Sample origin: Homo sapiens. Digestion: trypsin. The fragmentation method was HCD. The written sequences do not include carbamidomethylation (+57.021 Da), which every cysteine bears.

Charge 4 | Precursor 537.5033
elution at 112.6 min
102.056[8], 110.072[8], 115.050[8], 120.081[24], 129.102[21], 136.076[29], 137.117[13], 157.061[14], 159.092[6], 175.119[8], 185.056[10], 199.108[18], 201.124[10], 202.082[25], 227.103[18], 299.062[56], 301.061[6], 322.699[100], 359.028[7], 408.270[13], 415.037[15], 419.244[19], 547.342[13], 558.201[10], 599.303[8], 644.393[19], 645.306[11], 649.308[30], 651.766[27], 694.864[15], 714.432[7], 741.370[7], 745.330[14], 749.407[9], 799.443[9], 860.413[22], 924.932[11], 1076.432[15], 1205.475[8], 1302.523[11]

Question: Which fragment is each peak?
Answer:
175.12: y1
419.24: y3
547.34: y4
644.39: y5
322.70: y5^2
694.86: y10^2
860.41: y13^2
924.93: y14^2
649.31: y15^3
202.08: b2
185.06: b2-NH3
199.11: int PE-CO
227.10: int PE
558.20: int PETDD
102.06: immonium E
120.08: immonium F
136.08: immonium Y

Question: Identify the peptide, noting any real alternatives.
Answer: SNPETDDYRYFDPKMLR
Confidence in the match: 0.99
Alternatives: none

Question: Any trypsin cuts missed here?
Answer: missed=2; after R9 and K14.

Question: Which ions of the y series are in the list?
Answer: y1, y3, y4, y5, y10, y13, y14 and y15.

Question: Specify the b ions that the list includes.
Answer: b2.

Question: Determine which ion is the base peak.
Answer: Peak at m/z 322.699, assigned y5^2: the last 5 residues (PKMLR), charge 2+.